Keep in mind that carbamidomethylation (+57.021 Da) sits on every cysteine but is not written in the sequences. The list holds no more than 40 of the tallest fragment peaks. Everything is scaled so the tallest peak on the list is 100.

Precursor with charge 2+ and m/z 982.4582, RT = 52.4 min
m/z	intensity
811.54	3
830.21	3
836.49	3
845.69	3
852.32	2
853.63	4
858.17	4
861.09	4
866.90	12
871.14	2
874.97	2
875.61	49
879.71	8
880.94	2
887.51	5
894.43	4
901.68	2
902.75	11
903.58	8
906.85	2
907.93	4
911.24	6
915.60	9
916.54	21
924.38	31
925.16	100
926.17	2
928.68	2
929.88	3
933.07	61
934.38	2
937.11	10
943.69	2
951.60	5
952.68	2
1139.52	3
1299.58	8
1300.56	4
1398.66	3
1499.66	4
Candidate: DKGFTVCCYNRTTSRV
Match confidence: 90%
PTMs: only the fixed ones
Molecular formula: C81H130N26O27S2
Theoretical neutral mass: 1962.9040 Da
Precursor mass error: -1.1 ppm
Backbone bonds with an ion: 2 of 15
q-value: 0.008
Protein: 6-phosphogluconate dehydrogenase, decarboxylating (SPBC660.16, P78812)
Position in protein: 27-42
Neutral mass: 1962.902 Da
Order not shown by the fragments: G3-V16
Annotated peaks: 861.09 (y(14)^2); 925.16 (y(15)^2); 1139.52 (y(9)-17); 1299.58 (y(10)-17); 1300.56 (y(10)-17 iso1); 1398.66 (y(11)-17); 1499.66 (y(12)-17)

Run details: Sample species: Schizosaccharomyces pombe OY26. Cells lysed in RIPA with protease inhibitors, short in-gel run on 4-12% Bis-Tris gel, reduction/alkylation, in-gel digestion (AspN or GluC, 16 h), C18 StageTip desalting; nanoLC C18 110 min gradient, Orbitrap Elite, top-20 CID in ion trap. Proteins were cut into peptides with Asp-N. MS2 spectra: CID, acquired on LTQ Orbitrap Elite. Fragments were measured at unit resolution, so match them within 0.5 m/z.